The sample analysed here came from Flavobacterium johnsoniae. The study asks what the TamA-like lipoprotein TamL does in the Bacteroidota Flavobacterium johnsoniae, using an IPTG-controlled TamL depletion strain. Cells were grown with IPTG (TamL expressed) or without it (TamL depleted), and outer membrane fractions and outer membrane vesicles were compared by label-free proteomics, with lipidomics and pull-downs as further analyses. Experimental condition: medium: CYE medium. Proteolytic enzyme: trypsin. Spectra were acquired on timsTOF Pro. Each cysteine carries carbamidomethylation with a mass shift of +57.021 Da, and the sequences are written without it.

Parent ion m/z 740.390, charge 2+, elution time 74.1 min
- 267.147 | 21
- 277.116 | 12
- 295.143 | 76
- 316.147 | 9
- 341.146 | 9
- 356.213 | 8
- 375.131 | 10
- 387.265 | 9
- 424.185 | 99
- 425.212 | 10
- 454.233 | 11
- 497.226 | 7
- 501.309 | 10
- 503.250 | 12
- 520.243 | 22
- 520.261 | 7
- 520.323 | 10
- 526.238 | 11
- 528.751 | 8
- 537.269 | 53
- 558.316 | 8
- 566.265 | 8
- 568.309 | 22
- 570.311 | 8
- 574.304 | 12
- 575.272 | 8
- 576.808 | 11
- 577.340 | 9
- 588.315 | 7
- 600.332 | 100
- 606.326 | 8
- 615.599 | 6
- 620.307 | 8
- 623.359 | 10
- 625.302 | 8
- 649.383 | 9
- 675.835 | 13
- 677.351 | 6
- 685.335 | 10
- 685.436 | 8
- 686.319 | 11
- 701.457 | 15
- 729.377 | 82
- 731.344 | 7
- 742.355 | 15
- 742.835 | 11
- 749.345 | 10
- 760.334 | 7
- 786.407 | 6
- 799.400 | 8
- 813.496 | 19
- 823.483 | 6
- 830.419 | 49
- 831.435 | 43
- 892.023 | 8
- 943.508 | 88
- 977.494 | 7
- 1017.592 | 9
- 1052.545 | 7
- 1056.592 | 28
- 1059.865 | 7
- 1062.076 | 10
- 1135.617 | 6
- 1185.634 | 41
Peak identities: 600.332 y(5) | 729.377 y(6) +E | 830.419 y(7) +T | 943.508 y(8) +L | 1056.592 y(9) +I | 1185.634 y(10) +E | 295.143 b(2) +FF | 424.185 b(3) +E | 537.269 b(4) +I | 977.494 b(8) | 267.147 a(2) | 277.116 int(FE) | 341.146 int(EPN)
Peptide: FFEILTEPNEIK (99%)
Formula: C70H106N14O21; Order not fixed by the main ion series: N9-K12